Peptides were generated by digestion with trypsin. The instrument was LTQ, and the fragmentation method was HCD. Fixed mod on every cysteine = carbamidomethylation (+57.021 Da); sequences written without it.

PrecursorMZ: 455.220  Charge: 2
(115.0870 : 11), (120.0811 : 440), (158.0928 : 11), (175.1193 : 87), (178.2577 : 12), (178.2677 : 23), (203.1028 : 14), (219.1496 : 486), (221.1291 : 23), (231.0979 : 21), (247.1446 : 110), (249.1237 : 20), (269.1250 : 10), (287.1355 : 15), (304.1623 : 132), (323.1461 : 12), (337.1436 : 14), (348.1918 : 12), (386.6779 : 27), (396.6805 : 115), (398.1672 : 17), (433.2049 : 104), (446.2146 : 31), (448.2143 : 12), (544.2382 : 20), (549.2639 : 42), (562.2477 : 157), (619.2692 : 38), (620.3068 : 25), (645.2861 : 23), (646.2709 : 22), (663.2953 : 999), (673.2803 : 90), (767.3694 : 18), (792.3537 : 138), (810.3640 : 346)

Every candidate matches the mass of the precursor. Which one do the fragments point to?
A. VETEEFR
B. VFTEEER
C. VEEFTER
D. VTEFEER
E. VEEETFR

Option B, VFTEEER.

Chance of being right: 99%
Interpreted peaks:
- 120.0811: F immonium
- 158.0928: y1-17
- 175.1193: y1
- 203.1028: TE-28 internal
- 219.1496: a2
- 221.1291: FT-28 internal
- 231.0979: TE internal
- 247.1446: b2
- 249.1237: FT internal
- 287.1355: y2-17
- 304.1623: y2
- 323.1461: y5-18^2+
- 348.1918: b3
- 396.6805: y6-18^2+
- 433.2049: y3
- 446.2146: precursor-18^2+
- 544.2382: y4-18
- 562.2477: y4
- 645.2861: y5-18
- 646.2709: y5-17
- 663.2953: y5
- 792.3537: y6-18
- 810.3640: y6